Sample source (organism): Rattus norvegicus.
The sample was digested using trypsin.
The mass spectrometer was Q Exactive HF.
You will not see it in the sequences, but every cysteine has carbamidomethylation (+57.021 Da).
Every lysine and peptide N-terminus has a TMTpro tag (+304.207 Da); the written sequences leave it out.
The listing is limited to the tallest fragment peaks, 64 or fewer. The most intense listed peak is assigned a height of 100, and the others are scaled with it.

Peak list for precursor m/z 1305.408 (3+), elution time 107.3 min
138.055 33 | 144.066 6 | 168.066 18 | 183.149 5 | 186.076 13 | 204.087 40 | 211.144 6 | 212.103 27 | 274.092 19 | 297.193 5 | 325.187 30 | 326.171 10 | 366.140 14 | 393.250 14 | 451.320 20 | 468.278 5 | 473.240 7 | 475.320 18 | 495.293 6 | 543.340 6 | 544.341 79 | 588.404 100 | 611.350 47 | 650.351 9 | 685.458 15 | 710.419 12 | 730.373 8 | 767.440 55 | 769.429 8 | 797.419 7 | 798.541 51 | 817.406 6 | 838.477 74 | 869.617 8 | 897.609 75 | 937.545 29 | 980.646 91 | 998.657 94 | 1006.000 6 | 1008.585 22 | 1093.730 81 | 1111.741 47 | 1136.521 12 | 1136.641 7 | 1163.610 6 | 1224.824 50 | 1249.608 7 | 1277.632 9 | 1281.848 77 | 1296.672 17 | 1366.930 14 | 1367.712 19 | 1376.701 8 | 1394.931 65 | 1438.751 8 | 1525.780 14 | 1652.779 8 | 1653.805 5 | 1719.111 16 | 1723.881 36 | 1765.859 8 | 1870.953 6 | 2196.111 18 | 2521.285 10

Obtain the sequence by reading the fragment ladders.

Since the precursor at m/z 1305.408 has charge 3+, its neutral mass is 3913.202 Da.

Reading from the C-terminal end, the y series starts at water plus a proton (19.018):
y1 451.320: +432.302 = K(+304.21)
y2 611.350: +160.030 = C(+57.02)
y3 710.419: +99.069 = V
y4 767.440: +57.021 = G
y5 838.477: +71.037 = A
y6 937.545: +99.068 = V
y7 1008.585: +71.040 = A
y8 1136.641: +128.056 = Q
y9 1296.672: +160.031 = C(+57.02)
y10 1367.712: +71.040 = A
y11 1438.751: +71.039 = A
y12 1525.780: +87.029 = S
y14 1723.881: +198.101 = a gap that could be P + T
y15 1870.953: +147.072 = F
y ion 2196.111: +325.158 = residues left unassigned
What is left from the last y ion to MH+: 1718.10 = residues left unassigned

The b ladder begins at 1.007 (a proton) and is read from the N-terminus:
b2 475.320: +474.313 = a gap that could be A + V, or G + L/I, after taking off the terminal +304.21
b3 588.404: +113.084 = L/I
b4 685.458: +97.054 = P
b5 798.541: +113.083 = L/I
b6 897.609: +99.068 = V
b7 998.657: +101.048 = T
b8 1111.741: +113.084 = L/I
b9 1224.824: +113.083 = L/I
b10 1281.848: +57.024 = G
b11 1394.931: +113.083 = L/I
b ion 1719.111: +324.180 = residues left unassigned

Putting the steps together: (474.313 Da)LPLVTLLGL(324.180 Da)(325.158 Da)F(198.101 Da)SAACQAVAGVCK. This is not a full sequence. Leu and Ile weigh the same, so both are written L.

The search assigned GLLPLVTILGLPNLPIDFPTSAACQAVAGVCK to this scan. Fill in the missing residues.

474.313 = [+304.2071]-GL (calculated 474.313)
324.180 = PNL (calculated 324.180)
325.158 = PID (calculated 325.164)
198.101 = PT (calculated 198.100)
Whole peptide: calculated 3913.207 Da, measured 3913.202.

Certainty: 0.99
Marked peaks:
183.149: LP-CO internal
211.144: LP internal
212.103: PN internal
325.187: LPN internal
326.171: PID internal
451.320: y1
473.240: PIDF internal
475.320: b2
588.404: b3
611.350: y2
650.351: PNLPID internal
685.458: b4
710.419: y3
767.440: y4
798.541: b5
838.477: y5
869.617: a6
897.609: b6
937.545: y6
980.646: b7-H2O
998.657: b7
1008.585: y7
1093.730: b8-H2O
1111.741: b8
1136.641: y8
1224.824: b9
1281.848: b10
1296.672: y9
1366.930: a11
1367.712: y10
1394.931: b11
1438.751: y11
1525.780: y12
1719.111: b14
1723.881: y14
1870.953: y15
2196.111: y18